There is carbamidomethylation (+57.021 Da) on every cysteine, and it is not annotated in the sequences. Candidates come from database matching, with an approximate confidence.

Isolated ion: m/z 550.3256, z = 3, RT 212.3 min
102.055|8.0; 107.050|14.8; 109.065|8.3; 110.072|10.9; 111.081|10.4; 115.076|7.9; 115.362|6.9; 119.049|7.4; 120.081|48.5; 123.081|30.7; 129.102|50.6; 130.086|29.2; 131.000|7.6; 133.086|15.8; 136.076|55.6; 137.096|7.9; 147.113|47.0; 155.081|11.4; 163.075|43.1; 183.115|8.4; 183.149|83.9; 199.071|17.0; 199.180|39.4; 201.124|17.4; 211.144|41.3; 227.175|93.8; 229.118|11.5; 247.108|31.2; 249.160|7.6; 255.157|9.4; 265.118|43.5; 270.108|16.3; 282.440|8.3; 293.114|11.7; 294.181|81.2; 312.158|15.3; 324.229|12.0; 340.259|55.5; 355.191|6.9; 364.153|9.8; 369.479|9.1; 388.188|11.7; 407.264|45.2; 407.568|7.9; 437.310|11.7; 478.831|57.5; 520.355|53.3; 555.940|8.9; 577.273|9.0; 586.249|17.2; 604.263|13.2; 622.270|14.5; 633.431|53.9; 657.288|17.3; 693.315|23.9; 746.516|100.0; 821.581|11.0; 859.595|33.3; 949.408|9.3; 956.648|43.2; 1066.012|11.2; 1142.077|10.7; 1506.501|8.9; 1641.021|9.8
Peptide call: EYLDTAPILILIFK (0.99)
Modified residues: none
Explained intensity: 73%
Protein: Iodotyrosine deiodinase 1 (IYD, Q6PHW0)
Residues whose order the peaks leave open: E1-Y2, L3-T5
Annotated peaks:
102.06  a1
120.08  imm(F)
129.10  y1-H2O
130.09  y1-NH3
136.08  imm(Y)
147.11  y1
183.15  PI-CO internal
199.18  IL-CO internal
201.12  LD-CO internal
211.14  PI internal
227.18  IL internal
229.12  LD internal
265.12  a2
293.11  b2
294.18  y2
324.23  PIL internal
340.26  ILI internal
388.19  b3-H2O
407.26  y3
437.31  PILI internal
478.83  y8++
520.36  y4
604.26  b5-H2O
622.27  b5
633.43  y5
693.32  b6
746.52  y6
859.60  y7
956.65  y8

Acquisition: Sample origin: Homo sapiens. Experimental condition: method: Q Exactive, LC-MS/MS. The protein sample was treated with trypsin for digestion. Fragmented by HCD.